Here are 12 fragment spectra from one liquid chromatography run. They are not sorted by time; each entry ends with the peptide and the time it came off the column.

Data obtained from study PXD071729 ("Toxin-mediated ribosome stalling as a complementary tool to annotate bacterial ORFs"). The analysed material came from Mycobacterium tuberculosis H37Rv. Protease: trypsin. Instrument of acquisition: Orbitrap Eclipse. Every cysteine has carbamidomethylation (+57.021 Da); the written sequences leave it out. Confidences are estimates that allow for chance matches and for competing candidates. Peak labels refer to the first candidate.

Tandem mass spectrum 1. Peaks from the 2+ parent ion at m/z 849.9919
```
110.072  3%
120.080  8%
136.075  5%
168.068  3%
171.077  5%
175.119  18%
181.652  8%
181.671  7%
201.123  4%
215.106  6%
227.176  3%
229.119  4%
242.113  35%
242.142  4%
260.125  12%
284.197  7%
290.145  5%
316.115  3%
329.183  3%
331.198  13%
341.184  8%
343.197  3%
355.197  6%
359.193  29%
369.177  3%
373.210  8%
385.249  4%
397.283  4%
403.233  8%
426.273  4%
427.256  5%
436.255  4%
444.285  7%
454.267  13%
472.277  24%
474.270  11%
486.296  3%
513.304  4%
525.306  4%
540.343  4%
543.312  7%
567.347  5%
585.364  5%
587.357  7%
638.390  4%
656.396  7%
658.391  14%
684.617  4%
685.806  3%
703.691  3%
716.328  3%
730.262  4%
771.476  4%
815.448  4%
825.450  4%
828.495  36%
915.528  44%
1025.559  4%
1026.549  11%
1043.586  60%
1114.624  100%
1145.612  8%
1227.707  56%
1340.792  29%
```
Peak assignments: b2-H2O+ (171.08); y1+ (175.12); int LD-CO (201.12); int LL (227.18); int LD (229.12); b3-H2O+ (242.11); b3+ (260.13); int AVL (284.20); y2+ (290.15); int SGLA (329.18); a4+ (331.20); b4-H2O+ (341.18); b4+ (359.19); int TAVL (385.25); int AVLL (397.28); y3+ (403.23); int LLAQ (426.27); a5+ (444.29); b5-H2O+ (454.27); b5+ (472.28); y4+ (474.27); b6-H2O+ (567.35); b6+ (585.36); y5+ (587.36); b7-H2O+ (638.39); b7+ (656.40); y6+ (658.39); y7+ (771.48); y8+ (828.50); y9+ (915.53); y10-NH3+ (1026.55); y10+ (1043.59); y11+ (1114.62); y12+ (1227.71); y13+ (1340.79)
Shortlist:
  STAVLLAQSGLALALDR - high, 99%
Elution time: 107.2 minutes

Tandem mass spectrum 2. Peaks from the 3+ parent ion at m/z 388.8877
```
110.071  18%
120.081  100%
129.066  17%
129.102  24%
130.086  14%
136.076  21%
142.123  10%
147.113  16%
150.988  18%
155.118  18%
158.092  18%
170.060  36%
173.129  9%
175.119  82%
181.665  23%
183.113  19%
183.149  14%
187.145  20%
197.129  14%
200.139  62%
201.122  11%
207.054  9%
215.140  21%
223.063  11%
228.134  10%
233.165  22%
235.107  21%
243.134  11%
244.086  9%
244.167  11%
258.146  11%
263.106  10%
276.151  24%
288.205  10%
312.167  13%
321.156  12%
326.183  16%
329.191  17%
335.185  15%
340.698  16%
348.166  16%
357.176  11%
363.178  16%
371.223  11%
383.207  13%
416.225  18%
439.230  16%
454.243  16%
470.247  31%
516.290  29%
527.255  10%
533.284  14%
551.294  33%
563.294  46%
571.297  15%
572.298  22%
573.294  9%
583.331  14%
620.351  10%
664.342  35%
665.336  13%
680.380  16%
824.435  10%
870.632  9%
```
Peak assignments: imm. H (110.07); b2+ (129.07); y1-NH3+ (158.09); y1+ (175.12); a3+ (200.14); b3+ (228.13); int LGS (258.15); y6++ (340.70); y4+ (470.25); y5+ (583.33); y6+ (680.38); y8+ (824.44)
Shortlist:
  AGVLGSPIAHSR - high, 99%
Elution time: 47.6 minutes

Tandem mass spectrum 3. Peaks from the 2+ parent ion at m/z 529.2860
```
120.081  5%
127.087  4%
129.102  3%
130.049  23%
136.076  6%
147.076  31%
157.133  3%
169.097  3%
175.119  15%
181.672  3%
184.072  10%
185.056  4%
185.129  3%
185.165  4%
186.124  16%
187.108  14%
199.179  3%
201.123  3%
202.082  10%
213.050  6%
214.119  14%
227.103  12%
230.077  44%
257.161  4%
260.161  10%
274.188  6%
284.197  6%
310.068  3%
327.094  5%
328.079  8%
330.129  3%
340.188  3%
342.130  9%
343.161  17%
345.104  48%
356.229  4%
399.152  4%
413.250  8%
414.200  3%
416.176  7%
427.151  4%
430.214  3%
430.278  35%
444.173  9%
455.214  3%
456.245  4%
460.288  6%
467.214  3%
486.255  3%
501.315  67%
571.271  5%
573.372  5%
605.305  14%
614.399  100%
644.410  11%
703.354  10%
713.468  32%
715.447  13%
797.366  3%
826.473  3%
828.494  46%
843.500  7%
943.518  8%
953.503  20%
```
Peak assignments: int LA-CO (157.13); y1+ (175.12); int LA (185.13); a2+ (202.08); b2-NH3+ (213.05); b2+ (230.08); y2-NH3+ (257.16); y2+ (274.19); int VLA (284.20); b3-H2O+ (327.09); b3-NH3+ (328.08); int DDV (330.13); b3+ (345.10); y3-NH3+ (356.23); y4-NH3+ (413.25); a4+ (416.18); b4-NH3+ (427.15); y4+ (430.28); b4+ (444.17); y5+ (501.32); y6+ (614.40); y7+ (713.47); y8+ (828.49); y9+ (943.52)
Shortlist:
  NDDVLAGVVR - high, 99%
Elution time: 69.3 minutes

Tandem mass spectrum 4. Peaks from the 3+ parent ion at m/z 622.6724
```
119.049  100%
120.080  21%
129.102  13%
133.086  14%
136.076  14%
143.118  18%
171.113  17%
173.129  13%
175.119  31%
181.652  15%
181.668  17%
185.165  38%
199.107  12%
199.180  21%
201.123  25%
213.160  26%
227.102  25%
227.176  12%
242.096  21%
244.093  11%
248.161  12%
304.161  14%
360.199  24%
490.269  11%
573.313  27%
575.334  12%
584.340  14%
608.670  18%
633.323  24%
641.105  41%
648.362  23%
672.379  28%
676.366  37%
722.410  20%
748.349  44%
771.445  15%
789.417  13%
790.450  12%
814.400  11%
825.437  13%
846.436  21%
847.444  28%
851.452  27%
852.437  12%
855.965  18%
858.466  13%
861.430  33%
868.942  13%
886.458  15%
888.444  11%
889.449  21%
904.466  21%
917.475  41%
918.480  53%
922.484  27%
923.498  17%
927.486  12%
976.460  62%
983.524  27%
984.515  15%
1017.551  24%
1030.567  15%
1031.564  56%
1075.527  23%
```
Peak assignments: y1+ (175.12); a2+ (199.18); b2+ (227.18); y3+ (360.20); y5+ (573.31); b7+ (584.34); y12-NH3++ (633.32); y6+ (672.38); y7+ (771.45); y9+ (983.52)
Shortlist:
  LIAAASGIADPDVVNVGQR - high, 99%
Probable second peptide in the scan: GLVDIDLTDER (2+, m/z 623.32): b2+ (171.11); y2+ (304.16); y6+ (748.35); y7+ (861.43); y8+ (976.46); y9+ (1075.53)
Elution time: 84.3 minutes

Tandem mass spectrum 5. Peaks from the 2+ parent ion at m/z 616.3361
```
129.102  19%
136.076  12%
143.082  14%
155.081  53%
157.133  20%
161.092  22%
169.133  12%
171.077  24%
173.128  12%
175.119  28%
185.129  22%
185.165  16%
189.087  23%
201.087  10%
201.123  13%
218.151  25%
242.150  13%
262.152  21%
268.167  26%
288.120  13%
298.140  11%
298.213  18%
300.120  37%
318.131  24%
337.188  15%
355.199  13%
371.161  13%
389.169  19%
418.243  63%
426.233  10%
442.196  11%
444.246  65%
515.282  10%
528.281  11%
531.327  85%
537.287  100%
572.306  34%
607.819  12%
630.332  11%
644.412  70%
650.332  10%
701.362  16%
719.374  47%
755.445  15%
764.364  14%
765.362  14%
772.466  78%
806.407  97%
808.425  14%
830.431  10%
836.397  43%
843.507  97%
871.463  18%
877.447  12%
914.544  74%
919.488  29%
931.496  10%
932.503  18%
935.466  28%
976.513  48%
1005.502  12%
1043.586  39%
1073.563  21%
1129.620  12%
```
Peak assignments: int AA (143.08); a2+ (161.09); b2-H2O+ (171.08); y1+ (175.12); b2+ (189.09); int EA (201.09); int QI (242.15); y2+ (262.15); int SEA (288.12); b3-H2O+ (300.12); b3+ (318.13); b4-H2O+ (371.16); b4+ (389.17); y4+ (418.24); b5-H2O+ (442.20); y5+ (531.33); precursor-NH3++ (607.82); y6+ (644.41); y7-NH3+ (755.45); y7+ (772.47); y8+ (843.51); y9+ (914.54); y10+ (1043.59)
Shortlist:
  TSEAAQILGVSR - high, 99%
Probable second peptide in the scan: GTPGLSFGAPEAK (2+, m/z 616.32): y2+ (218.15); b5+ (426.23); y4+ (444.25); y5+ (515.28); y6+ (572.31); y7+ (719.37); y8+ (806.41); y9+ (919.49); y10+ (976.51); y11+ (1073.56)
Elution time: 67.2 minutes

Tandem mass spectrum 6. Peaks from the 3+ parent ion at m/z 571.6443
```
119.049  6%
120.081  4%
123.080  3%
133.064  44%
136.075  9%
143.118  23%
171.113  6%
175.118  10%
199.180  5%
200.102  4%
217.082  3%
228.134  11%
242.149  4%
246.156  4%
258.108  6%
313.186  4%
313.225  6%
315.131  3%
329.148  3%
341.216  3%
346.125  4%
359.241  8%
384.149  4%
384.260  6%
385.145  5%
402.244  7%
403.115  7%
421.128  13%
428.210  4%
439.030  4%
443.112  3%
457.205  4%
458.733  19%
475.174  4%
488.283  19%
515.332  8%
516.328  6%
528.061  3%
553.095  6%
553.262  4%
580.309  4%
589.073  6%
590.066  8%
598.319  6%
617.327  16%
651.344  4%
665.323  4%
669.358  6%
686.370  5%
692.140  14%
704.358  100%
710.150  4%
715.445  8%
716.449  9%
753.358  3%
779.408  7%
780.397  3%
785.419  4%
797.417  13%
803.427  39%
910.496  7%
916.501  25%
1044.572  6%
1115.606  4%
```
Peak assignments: a2+ (143.12); b2+ (171.11); y1+ (175.12); int AQ (200.10); int SE (217.08); b3+ (228.13); int QL (242.15); y2+ (246.16); int AAD (258.11); int AQL (313.19); a4+ (313.23); int DAQ (315.13); int AADA (329.15); b4+ (341.22); int SEE (346.13); y3+ (359.24); y4+ (488.28); b7-H2O+ (580.31); b7+ (598.32); y5+ (617.33); y12++ (651.34); b8+ (669.36); y6+ (704.36); b9-H2O+ (779.41); b9-NH3+ (780.40); y7-H2O+ (785.42); b9+ (797.42); y7+ (803.43); b10+ (910.50); y8+ (916.50); y9+ (1044.57); y10+ (1115.61)
Shortlist:
  GLGLAADAQLVSEELAR - high, 99%
Elution time: 104.4 minutes

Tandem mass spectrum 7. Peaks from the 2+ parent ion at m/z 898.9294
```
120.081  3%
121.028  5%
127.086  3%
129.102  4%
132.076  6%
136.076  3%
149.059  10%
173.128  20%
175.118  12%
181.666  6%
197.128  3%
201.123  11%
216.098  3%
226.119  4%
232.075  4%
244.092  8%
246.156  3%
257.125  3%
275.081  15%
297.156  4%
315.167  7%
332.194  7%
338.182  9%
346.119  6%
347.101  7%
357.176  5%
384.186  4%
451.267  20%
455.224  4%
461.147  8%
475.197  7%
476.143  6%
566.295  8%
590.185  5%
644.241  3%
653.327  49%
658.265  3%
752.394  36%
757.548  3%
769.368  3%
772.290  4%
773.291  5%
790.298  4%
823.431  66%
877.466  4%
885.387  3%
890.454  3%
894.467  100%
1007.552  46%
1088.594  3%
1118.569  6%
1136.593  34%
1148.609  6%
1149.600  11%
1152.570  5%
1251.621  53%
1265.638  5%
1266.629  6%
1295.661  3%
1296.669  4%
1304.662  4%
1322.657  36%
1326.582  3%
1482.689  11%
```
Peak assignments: imm. Y (136.08); a2+ (173.13); y1+ (175.12); b2+ (201.12); int CA (232.08); int NC (275.08); b3-H2O+ (297.16); b3+ (315.17); y2+ (338.18); int NCA (346.12); int CAD (347.10); y3+ (451.27); int NCAD (461.15); b4+ (475.20); int CADE (476.14); y4+ (566.30); y5+ (653.33); y6+ (752.39); b7-H2O+ (772.29); b7+ (790.30); y7+ (823.43); y8+ (894.47); y9+ (1007.55); y10+ (1136.59); y11+ (1251.62); y12+ (1322.66); y13+ (1482.69)
Shortlist:
  SLNCADELAAVSDIYR - high, 99%
Elution time: 93.8 minutes

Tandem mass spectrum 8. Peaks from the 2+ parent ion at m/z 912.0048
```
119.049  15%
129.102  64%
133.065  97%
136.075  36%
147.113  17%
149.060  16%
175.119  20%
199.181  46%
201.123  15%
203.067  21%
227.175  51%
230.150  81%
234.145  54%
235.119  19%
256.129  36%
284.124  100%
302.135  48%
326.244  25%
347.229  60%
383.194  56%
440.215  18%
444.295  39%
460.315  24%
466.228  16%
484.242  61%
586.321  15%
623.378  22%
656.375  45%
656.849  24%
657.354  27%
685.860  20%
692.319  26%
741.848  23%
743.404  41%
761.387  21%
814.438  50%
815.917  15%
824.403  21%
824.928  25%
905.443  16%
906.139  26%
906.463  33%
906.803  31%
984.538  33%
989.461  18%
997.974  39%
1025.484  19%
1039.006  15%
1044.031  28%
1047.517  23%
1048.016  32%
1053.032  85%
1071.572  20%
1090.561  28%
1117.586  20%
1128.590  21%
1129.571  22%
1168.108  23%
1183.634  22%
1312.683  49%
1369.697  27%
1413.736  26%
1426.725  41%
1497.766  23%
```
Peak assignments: y1+ (175.12); a2+ (199.18); b2+ (227.18); int ASP (256.13); b3+ (326.24); int PDGL (383.19); y4+ (444.30); y6+ (656.38); y14++ (656.85); y14++ isotope (657.35); y7+ (743.40); y8+ (814.44); y10+ (984.54); y11+ (1071.57); y12+ (1128.59); y14+ (1312.68); y15+ (1369.70); y16+ (1426.73); y17+ (1497.77)
Shortlist:
  IIVAGGPSGSGLASPDGLVR - high, 99%
Elution time: 85.2 minutes

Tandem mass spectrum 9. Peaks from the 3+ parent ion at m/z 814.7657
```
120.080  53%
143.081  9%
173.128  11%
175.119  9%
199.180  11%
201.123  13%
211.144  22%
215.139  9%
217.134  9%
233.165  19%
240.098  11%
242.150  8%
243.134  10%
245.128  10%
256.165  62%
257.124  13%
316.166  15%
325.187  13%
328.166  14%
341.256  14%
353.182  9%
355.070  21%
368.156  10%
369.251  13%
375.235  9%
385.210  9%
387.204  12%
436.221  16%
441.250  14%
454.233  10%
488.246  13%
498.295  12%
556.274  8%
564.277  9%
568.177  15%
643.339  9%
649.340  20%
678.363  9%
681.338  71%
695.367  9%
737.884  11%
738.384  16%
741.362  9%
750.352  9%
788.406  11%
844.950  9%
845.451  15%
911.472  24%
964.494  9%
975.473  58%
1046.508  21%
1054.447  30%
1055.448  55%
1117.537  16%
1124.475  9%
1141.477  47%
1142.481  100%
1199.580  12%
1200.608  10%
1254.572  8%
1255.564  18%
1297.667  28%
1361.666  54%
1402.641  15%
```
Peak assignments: imm. F (120.08); b2+ (143.08); b3+ (256.17); int PFA (316.17); a4+ (341.26); b4+ (369.25); int PFAA (387.20); y8++ (488.25); b5+ (498.30); y12-CH4SO++ (649.34); y12++ (681.34); y13++ (737.88); y13++ isotope (738.38); y6+ (741.36); y14++ (788.41); y15++ (844.95); y15++ isotope (845.45); y8-CH4SO+ (911.47); y17-NH3++ (964.49); y8+ (975.47); y9+ (1046.51); y10+ (1117.54); y12-CH4SO+ (1297.67); y12+ (1361.67)
Shortlist:
  AALLEQQLTLPFAAPHSM[+15.9949]FNVK - high, 99%
Elution time: 103.5 minutes

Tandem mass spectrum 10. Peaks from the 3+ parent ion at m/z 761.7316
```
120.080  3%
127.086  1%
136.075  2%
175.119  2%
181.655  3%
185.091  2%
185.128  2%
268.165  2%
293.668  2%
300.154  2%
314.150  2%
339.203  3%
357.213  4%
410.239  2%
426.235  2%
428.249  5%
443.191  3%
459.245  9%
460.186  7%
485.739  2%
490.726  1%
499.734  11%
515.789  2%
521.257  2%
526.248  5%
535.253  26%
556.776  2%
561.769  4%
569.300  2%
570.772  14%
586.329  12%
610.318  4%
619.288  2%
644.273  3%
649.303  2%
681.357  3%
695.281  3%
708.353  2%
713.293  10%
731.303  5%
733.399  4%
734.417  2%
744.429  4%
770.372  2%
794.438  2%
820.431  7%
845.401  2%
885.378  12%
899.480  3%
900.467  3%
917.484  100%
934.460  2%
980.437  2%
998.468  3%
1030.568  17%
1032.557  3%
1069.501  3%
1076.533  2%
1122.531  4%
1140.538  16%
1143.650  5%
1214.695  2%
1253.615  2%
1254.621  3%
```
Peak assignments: imm. F (120.08); y1+ (175.12); int PS (185.09); int LA (185.13); int PGL (268.17); y5++ (293.67); int PGLA (339.20); int PGLAA (410.24); y8++ (459.25); b5+ (460.19); y9++ (515.79); y5-NH3+ (569.30); y5+ (586.33); b7+ (644.27); b8-H2O+ (713.29); b8+ (731.30); y6+ (733.40); y7+ (820.43); b10+ (885.38); y8-H2O+ (899.48); y8-NH3+ (900.47); y8+ (917.48); b11-CH4SO+ (934.46); b11+ (998.47); y9+ (1030.57); b12+ (1069.50); b13-CH4SO+ (1076.53); b13-H2O+ (1122.53); b13+ (1140.54); y10+ (1143.65); y11+ (1214.70); b14+ (1253.62); b14+ isotope (1254.62)
Shortlist:
  M[+15.9949]PGGTPSSPGLAAILPSFPSNLR - high, 99%
Elution time: 107.8 minutes

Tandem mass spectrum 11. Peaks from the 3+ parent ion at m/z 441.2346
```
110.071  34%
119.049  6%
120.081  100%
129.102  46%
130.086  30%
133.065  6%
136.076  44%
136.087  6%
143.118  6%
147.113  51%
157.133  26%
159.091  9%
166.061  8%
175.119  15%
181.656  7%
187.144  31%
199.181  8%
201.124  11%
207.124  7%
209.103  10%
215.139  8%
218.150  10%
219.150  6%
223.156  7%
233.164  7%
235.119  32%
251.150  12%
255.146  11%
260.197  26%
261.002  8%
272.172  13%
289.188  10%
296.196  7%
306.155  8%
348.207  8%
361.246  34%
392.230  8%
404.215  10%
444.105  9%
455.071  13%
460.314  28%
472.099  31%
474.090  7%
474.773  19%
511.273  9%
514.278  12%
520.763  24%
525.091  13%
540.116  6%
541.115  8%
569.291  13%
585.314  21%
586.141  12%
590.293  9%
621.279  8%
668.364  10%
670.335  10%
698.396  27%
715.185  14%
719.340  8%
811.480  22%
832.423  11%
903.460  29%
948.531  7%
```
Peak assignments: imm. H (110.07); y1-H2O+ (129.10); y1-NH3+ (130.09); y1+ (147.11); a2+ (157.13); imm. W (159.09); y2-NH3+ (201.12); y2+ (218.15); y3+ (289.19); int APH (306.16); y4+ (404.22); y9++ (520.76); y10++ (569.29); y5+ (590.29); y6+ (719.34); y7+ (832.42); y8+ (903.46)
Shortlist:
  LAPHALEWDAAK - high, 99%
Probable second peptide in the scan: YPLHLIANQPR (3+, m/z 441.25): y1+ (175.12); y2+ (272.17); y4+ (514.28); y5+ (585.31); y6+ (698.40); y7+ (811.48)
Elution time: 64.7 minutes

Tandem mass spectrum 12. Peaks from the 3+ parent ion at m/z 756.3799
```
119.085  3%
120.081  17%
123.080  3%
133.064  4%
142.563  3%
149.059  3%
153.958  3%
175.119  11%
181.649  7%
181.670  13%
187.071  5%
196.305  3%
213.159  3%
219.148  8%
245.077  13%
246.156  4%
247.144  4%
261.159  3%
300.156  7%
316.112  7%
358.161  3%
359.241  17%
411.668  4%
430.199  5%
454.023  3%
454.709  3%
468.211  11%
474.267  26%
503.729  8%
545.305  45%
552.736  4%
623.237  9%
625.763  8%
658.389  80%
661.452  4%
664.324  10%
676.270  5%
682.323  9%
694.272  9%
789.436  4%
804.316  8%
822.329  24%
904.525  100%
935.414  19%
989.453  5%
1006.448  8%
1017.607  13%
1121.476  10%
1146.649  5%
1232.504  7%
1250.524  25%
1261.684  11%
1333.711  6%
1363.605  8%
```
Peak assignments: imm. F (120.08); y1+ (175.12); int AD (187.07); int VI (213.16); int FV-CO (219.15); int DE (245.08); y2+ (246.16); int FV (247.14); int IF (261.16); int LAD (300.16); int ADE (316.11); int DEI (358.16); y3+ (359.24); y4+ (474.27); y5+ (545.31); b6+ (623.24); y6+ (658.39); b7+ (694.27); b8-H2O+ (804.32); b8+ (822.33); y8+ (904.53); b9+ (935.41); b10+ (1006.45); y9+ (1017.61); b11+ (1121.48); y10+ (1146.65); b12-H2O+ (1232.50); b12+ (1250.52); y11+ (1261.68); b13+ (1363.61)
Shortlist:
  ATSM[+15.9949]SEAQLADEIFVIADLAR - high, 99%
Elution time: 120.0 minutes